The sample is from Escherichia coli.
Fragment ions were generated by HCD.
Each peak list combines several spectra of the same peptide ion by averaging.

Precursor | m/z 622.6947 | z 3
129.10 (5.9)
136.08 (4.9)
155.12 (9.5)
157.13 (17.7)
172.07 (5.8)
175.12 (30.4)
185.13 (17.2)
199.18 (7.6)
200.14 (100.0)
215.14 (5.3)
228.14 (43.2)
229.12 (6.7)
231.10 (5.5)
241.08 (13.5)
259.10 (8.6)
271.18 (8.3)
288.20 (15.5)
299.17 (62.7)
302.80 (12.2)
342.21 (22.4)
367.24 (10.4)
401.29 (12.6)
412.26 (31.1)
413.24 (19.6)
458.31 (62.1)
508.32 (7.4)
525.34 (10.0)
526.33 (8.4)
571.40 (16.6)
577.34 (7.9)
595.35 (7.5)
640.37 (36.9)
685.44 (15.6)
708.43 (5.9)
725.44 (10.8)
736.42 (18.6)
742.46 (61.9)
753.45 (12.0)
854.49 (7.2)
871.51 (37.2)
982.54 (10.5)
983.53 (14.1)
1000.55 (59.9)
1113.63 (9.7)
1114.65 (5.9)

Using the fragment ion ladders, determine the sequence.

The precursor sits at m/z 622.6947 with charge 3+, so the neutral mass is 1865.062 Da.

Beginning at water plus a proton (19.018), read the y ions from the C-terminus:
y1 175.12: +156.10 = R
y2 288.20: +113.08 = L/I
y3 401.29: +113.09 = L/I
y4 458.31: +57.02 = G
y5 571.40: +113.09 = L/I
y6 685.44: +114.04 = N
y7 742.46: +57.02 = G
y8 871.51: +129.05 = E
y9 1000.55: +129.04 = E
y10 1113.63: +113.08 = L/I
What remains between the final y ion and the whole peptide (MH+)? 752.44 = an unread stretch

b series (read from the N-terminus; start 1.007, a proton):
b2 228.14: +227.13 = a gap, perhaps A + R, or L/I + N, or Q + V
b3 299.17: +71.03 = A
b4 412.26: +113.09 = L/I
b5 525.34: +113.08 = L/I
b6 640.37: +115.03 = D
b7 753.45: +113.08 = L/I

Result: <gap 227.13>ALLDLLEEGNLGLLR, incomplete where a mass is shown. Each L may be isoleucine.

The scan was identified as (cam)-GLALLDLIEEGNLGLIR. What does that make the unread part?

227.13 Da is (cam)-GL, whose residues add up to 227.127.
The whole peptide comes to 1865.062 Da, against 1865.062 measured.

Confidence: confident, 99%
Labelled peaks:
- 200.14: a2
- 299.17: b3
- 458.31: y4
- 742.46: y7
- 1000.55: y9
- 228.14: b2
- 871.51: y8
- 640.37: b6
- 412.26: b4
- 175.12: y1
- 342.21: LLD internal
- 413.24: ALLD internal
- 157.13: LA-CO internal
- 185.13: LA internal
- 571.40: y5
- 685.44: y6
- 288.20: y2
- 983.53: y9-NH3
- 241.08: EE-H2O internal
- 401.29: y3
- 753.45: b7
- 725.44: y7-NH3
- 982.54: y9-H2O
- 525.34: b5
- 1113.63: y10
- 259.10: EE internal
- 271.18: a3
- 854.49: y8-NH3
- 229.12: LD internal
- 1114.65: y10 M+1
- 172.07: GN internal
- 231.10: EE-CO internal